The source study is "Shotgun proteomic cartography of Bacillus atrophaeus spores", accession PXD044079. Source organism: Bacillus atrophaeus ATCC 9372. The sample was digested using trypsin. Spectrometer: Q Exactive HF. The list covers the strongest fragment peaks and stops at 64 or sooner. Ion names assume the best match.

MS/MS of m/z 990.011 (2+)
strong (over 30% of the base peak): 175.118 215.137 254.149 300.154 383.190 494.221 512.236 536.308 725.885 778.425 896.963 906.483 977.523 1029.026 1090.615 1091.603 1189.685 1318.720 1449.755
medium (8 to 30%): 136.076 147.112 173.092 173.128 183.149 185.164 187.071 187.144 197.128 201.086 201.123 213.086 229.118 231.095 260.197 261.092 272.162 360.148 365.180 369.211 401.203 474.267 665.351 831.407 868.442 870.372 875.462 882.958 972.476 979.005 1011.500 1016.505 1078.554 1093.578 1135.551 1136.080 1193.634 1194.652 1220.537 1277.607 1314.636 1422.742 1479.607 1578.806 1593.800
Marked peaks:
* 147.112 = y1 +K
* 260.197 = y2 +L
* 536.308 = y4 +FE
* 665.351 = y5 +E
* 778.425 = y6 +I
* 906.483 = y7 +Q
* 977.523 = y8 +A
* 1090.615 = y9 +L
* 1189.685 = y10 +V
* 1318.720 = y11 +E
* 1449.755 = y12 +M
* 1578.806 = y13 +E
* 896.963 = y15++ +IT
* 187.071 = b2 +EG
* 300.154 = b3 +I
* 401.203 = b4 +T
* 1314.636 = b12
* 383.190 = b4-H2O
* 512.236 = b5-H2O
* 272.162 = a3
* 187.144 = int IT-CO
* 197.128 = int IT-H2O
* 201.123 = int EV-CO
* 213.086 = int TE-H2O
* 215.137 = int IT
* 229.118 = int EV
* 231.095 = int TE
Best candidate: EGITEMEVLAQIEFELK
Assignment confidence: 0.99
Modified residues: none | Monoisotopic mass: 1977.9969 Da | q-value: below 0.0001 | Protein: Xaa-Pro dipeptidase (BATR1942_04690, A0ABM5LVU1) | Protein positions: 166-182